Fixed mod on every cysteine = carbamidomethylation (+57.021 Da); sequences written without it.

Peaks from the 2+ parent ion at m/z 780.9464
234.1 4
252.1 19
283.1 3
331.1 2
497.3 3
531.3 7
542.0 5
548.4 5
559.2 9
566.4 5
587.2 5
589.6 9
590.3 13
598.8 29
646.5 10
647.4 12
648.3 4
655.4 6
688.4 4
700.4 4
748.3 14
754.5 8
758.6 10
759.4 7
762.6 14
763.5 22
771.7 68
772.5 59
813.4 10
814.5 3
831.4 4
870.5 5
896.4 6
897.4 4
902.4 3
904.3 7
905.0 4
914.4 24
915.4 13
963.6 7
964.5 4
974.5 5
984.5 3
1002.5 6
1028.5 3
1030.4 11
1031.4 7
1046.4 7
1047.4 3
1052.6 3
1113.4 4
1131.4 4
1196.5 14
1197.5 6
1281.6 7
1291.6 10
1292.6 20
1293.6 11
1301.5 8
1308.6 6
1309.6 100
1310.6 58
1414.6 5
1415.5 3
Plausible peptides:
* QR[Label:13C(6)15N(4)]YEILTPNAIPK[Label:13C(6)15N(2)] [very high]
Molecular formula: C58[13C]12H115N13[15N]6O20
Theoretical neutral mass: 1559.8790 Da
Explained intensity: 60%
Neutral mass: 1559.878 Da
Order not fixed by the main ion series: Q1-E4, P8-A10, P12-K13
Matched peaks:
m/z 252.1: y2
m/z 647.4: y6
m/z 748.3: y7
m/z 974.5: y9
m/z 587.2: b4
m/z 700.4: b5
m/z 813.4: b6
m/z 914.4: b7
m/z 1196.5: b10
m/z 598.8: b10²⁺
m/z 1309.6: b11
m/z 234.1: y2-H2O
m/z 896.4: b7-H2O
m/z 1291.6: b11-H2O
m/z 1292.6: b11-NH3
m/z 559.2: a4
m/z 1281.6: a11
m/z 771.7: precursor-H2O²⁺
m/z 648.3: y6 M+1
m/z 814.5: b6 M+1
m/z 915.4: b7 M+1
m/z 1197.5: b10 M+1
m/z 1293.6: b11-NH3 M+1
m/z 1310.6: b11 M+1

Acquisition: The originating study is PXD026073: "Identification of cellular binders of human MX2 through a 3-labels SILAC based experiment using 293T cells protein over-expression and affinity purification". Taxonomy: Homo sapiens. SILAC-labelled 293T cells transfected with tagged constructs; streptavidin affinity purification; pooled samples on SDS-PAGE, in-gel trypsin digestion; nanoLC C18 reversed phase, Orbitrap Velos Pro, data-dependent Top20 CID. The sample: strain: 293T; material: cell lysate; extract: streptavidin affinity purification. The proteins were cleaved with trypsin. The mass spectrometer used for acquisition was LTQ Orbitrap Velos. The fragment scans are low resolution (about ±0.5 m/z).